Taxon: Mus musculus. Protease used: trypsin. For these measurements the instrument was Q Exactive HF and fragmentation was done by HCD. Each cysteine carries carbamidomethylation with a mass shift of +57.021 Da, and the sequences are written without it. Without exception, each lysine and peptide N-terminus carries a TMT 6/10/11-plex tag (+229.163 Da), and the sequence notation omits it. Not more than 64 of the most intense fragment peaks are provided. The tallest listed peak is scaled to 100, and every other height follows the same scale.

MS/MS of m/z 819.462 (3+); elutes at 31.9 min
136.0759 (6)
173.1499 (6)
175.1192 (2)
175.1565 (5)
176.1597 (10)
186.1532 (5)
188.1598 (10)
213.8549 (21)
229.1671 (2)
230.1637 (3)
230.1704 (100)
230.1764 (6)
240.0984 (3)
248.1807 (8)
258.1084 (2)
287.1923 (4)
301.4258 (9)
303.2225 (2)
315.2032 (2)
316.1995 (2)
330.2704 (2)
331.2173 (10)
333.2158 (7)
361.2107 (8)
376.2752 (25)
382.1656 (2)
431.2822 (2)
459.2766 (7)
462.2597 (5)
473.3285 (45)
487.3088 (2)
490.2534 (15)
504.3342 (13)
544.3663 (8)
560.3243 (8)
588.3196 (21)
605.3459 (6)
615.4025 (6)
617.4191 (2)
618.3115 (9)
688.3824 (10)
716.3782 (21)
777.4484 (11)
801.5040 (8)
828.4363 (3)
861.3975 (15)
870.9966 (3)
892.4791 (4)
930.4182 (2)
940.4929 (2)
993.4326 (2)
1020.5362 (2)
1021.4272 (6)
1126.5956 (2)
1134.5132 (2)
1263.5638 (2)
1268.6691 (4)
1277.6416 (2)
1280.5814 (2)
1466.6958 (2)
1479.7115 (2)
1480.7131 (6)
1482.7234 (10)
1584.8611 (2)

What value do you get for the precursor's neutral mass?
Subtract 1.00728 from the m/z and multiply the result by 3: 2455.364 Da.

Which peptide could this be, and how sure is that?
TQEQPPGSKEDSVAAPK - 99%

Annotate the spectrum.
[(230.1704, "cleaved tag"), (473.3285, "y2"), (376.2752, "y1"), (588.3196, "b3"), (716.3782, "b4"), (331.2173, "b1"), (688.3824, "a4"), (801.5040, "y6"), (560.3243, "a3"), (544.3663, "y3"), (459.2766, "b2"), (615.4025, "y4"), (892.4791, "b6-H2O"), (828.4363, "b11^2"), (870.9966, "y13^2"), (303.2225, "a1"), (431.2822, "a2")]

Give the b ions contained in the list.
b1, b2, b3, b4 and b11.

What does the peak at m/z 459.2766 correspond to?
What appears at m/z 459.2766 is b2, namely the first 2 residues (TQ), charge 1+.